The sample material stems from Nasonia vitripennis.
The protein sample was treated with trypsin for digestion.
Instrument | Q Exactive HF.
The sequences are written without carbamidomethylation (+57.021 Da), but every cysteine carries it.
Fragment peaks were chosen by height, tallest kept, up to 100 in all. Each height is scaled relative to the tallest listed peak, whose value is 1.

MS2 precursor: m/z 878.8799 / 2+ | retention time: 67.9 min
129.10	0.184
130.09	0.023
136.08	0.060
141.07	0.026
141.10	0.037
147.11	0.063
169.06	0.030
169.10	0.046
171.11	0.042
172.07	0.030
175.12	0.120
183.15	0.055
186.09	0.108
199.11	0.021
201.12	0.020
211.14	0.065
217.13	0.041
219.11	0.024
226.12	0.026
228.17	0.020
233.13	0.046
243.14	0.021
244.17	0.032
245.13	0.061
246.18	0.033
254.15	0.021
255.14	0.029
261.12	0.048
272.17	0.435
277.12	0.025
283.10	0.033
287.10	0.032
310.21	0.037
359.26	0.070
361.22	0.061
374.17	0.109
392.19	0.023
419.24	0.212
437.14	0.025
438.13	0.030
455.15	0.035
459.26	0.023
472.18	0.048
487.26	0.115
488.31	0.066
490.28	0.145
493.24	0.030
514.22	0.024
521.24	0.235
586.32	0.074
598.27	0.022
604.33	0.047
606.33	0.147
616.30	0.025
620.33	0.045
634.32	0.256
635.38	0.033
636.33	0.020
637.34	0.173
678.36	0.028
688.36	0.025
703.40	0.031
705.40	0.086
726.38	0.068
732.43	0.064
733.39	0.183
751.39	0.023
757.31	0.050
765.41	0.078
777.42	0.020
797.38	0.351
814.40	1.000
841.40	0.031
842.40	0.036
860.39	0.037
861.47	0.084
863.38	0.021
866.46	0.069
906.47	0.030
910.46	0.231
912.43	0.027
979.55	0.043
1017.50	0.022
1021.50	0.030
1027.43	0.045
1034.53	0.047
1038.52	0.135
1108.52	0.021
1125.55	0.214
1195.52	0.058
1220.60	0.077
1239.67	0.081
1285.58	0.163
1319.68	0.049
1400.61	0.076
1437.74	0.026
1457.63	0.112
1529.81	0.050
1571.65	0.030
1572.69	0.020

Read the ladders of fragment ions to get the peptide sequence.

The precursor ion (m/z 878.8799, charge 2+) has a neutral mass of 1755.745 Da.

From a start of water plus a proton (19.018), the y ions read from the C-terminal end:
y1 175.12: +156.10 = R
y2 272.17: +97.05 = P
y3 419.24: +147.07 = F
y4 490.28: +71.04 = A
y5 637.34: +147.06 = F
y6 797.38: +160.04 = C(+57.02)
y7 910.46: +113.08 = L/I
y8 1038.52: +128.06 = Q
y9 1125.55: +87.03 = S
y10 1285.58: +160.03 = C(+57.02)
y11 1400.61: +115.03 = D
y12 1457.63: +57.02 = G
MH+ minus the last y ion: 299.12 = an unresolved gap

b series, read from the N-terminus, beginning at a proton (1.007):
b2 186.09: +185.08 = a mass that would fit A + N, or G + Q
b? 472.18: +286.09 = an unresolved gap

The complement of y 1457.63 lies 114.04 from b 186.09: N

Sequence with mass gaps: (185.08 Da)NGDCSQLCFAFPR. Mass does not tell L from I, so L stands for either.

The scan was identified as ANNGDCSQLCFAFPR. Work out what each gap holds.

185.08 = AN (calculated 185.080)
Total: 1755.746 Da calculated, 1755.745 Da from the precursor.

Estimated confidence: 99%
Peak identities:
169.06,b2-NH3
175.12,y1
186.09,b2
255.14,y2-NH3
272.17,y2
283.10,b3-NH3
287.10,internal NGD
419.24,y3
455.15,b5-NH3
472.18,b5
490.28,y4
637.34,y5
797.38,y6
910.46,y7
1038.52,y8
1108.52,y9-NH3
1125.55,y9
1285.58,y10
1400.61,y11
1457.63,y12
Likely also present: PAPQKQDEDADPTPYLYVSLEQK/3 at m/z 878.10, with y1 147.11, b2 169.10, y6 703.40, y7 866.46, y8 979.55, b11 1195.52, y10 1239.67